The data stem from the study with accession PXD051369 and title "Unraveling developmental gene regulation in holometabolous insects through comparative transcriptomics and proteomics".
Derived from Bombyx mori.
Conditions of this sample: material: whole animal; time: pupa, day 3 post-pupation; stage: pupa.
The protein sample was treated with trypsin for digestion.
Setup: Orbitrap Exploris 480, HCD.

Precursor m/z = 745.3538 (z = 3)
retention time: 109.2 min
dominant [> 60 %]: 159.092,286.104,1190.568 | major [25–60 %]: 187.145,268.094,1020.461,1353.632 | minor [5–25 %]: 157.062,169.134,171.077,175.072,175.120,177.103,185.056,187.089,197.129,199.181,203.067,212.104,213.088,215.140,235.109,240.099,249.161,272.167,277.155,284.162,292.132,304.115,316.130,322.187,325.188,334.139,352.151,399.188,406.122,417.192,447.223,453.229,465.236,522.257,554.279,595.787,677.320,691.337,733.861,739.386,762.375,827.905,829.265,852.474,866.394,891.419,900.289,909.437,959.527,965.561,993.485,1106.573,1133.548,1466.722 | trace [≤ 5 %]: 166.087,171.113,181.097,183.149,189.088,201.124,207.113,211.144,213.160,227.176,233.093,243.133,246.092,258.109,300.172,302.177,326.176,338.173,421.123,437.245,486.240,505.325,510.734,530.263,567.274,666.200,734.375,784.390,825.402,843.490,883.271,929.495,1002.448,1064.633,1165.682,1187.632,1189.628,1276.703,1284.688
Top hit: DSTIYSTLYGIEEAHTMFR - confident
Modified residues: none; Error: +1.5 ppm; Intensity explained: 53%; Cleavages seen: 17 of 18; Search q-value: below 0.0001; Source protein: Saccharopine dehydrogenase (NAD(+), L-glutamate-forming) (A0A8R1WK16); Position in protein: 710-728; Taxon: Bombyx mori
Peaks accounted for: 175.120 -> y1, 322.187 -> y2, 453.229 -> y3, 554.279 -> y4, 691.337 -> y5, 762.375 -> y6, 891.419 -> y7, 1020.461 -> y8, 510.734 -> y8^2, 1133.548 -> y9, 567.274 -> y9^2, 1190.568 -> y10, 595.787 -> y10^2, 1353.632 -> y11, 677.320 -> y11^2, 1466.722 -> y12, 733.861 -> y12^2, 784.390 -> y13^2, 827.905 -> y14^2, 909.437 -> y15^2, 203.067 -> b2, 304.115 -> b3, 1002.448 -> y8-18, 185.056 -> b2-18, 286.104 -> b3-18, 399.188 -> b4-18, 175.072 -> a2, 171.077 -> internal ST-18, 171.113 -> internal GI, 187.145 -> internal TI-28, 189.088 -> internal ST, 197.129 -> internal TI-18, 215.140 -> internal TI, 243.133 -> internal IE, 249.161 -> internal IY-28, 277.155 -> internal IY, 334.139 -> internal YST-18, 352.151 -> internal YST, 465.236 -> internal STIY